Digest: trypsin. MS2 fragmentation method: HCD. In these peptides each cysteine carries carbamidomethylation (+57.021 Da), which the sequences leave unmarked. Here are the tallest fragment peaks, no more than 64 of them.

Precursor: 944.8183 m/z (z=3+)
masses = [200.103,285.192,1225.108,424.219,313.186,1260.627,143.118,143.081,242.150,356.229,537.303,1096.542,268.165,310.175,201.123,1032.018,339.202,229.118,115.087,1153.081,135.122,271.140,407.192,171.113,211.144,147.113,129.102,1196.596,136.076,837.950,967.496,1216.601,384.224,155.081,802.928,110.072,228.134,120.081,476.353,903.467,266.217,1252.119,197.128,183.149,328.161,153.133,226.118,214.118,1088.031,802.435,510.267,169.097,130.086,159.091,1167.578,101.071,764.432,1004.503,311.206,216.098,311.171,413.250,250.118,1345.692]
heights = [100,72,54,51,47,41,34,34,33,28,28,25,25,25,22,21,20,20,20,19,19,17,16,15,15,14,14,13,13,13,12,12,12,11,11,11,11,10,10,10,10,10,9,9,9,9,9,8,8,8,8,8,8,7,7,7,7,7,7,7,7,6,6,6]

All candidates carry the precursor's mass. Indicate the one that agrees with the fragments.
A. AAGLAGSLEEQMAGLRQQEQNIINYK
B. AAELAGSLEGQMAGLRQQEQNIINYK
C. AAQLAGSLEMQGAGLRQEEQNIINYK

Selected: A, AAGLAGSLEEQMAGLRQQEQNIINYK. For the b and y ions, the match counts are 20 for A, 11 for B and 11 for C.

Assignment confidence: 99%
Assignments: 101.071 (imm Q), 115.087 (a2), 129.102 (y1-H2O), 130.086 (y1-NH3), 136.076 (imm Y), 143.081 (b2), 143.118 (internal GL-CO), 147.113 (y1), 171.113 (internal GL), 200.103 (b3), 201.123 (internal SL), 216.098 (internal AGS), 228.134 (internal NI), 242.150 (internal AGL), 285.192 (a4), 310.175 (y2), 313.186 (b4), 356.229 (a5), 384.224 (b5), 407.192 (y3-NH3), 424.219 (y3), 510.267 (b7-H2O), 537.303 (y4), 764.432 (y6), 802.435 (y13++), 837.950 (y14++), 903.467 (y15++), 967.496 (y16++), 1004.503 (y8-NH3), 1032.018 (y17++), 1088.031 (y18-NH3++), 1096.542 (y18++), 1153.081 (y19++), 1196.596 (y20++), 1216.601 (y21-NH3++), 1225.108 (y21++), 1252.119 (y22-NH3++), 1260.627 (y22++), 1345.692 (y24++)